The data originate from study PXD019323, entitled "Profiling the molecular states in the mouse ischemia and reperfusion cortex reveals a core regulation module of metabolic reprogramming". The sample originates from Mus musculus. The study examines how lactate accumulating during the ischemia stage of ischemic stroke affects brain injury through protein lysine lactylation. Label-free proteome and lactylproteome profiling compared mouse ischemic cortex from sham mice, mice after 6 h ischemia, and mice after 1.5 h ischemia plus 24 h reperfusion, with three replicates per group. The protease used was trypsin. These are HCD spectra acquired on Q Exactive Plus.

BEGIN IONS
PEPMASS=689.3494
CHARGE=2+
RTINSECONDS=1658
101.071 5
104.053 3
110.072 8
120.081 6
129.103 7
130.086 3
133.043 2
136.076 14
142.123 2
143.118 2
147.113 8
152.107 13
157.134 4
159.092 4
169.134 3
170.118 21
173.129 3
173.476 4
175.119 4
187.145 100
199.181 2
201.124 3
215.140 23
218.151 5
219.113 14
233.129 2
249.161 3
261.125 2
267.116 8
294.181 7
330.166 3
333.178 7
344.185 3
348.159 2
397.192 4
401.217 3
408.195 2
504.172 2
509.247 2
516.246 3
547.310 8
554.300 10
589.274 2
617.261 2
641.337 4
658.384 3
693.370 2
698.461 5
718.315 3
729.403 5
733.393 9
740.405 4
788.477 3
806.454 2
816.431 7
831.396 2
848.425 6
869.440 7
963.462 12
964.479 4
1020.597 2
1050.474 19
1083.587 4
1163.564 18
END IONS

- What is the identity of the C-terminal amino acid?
  Lysine (K)

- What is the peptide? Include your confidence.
  #1 TILSDDWK(+86.04)DAK (confidence 90%)

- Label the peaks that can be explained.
  129.103 -> y1-H2O, 130.086 -> y1-NH3, 147.113 -> y1, 159.092 -> immonium W, 187.145 -> a2, 201.124 -> y2-NH3, 215.140 -> b2, 218.151 -> y2, 330.166 -> K(+86.04)D internal, 333.178 -> y3, 401.217 -> WK(+86.04) internal, 504.172 -> SDDW internal, 516.246 -> DWK(+86.04) internal, 547.310 -> y4, 733.393 -> y5, 831.396 -> b7, 848.425 -> y6, 1050.474 -> y8, 1163.564 -> y9

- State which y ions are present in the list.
  y1, y2, y3, y4, y5, y6, y8 and y9.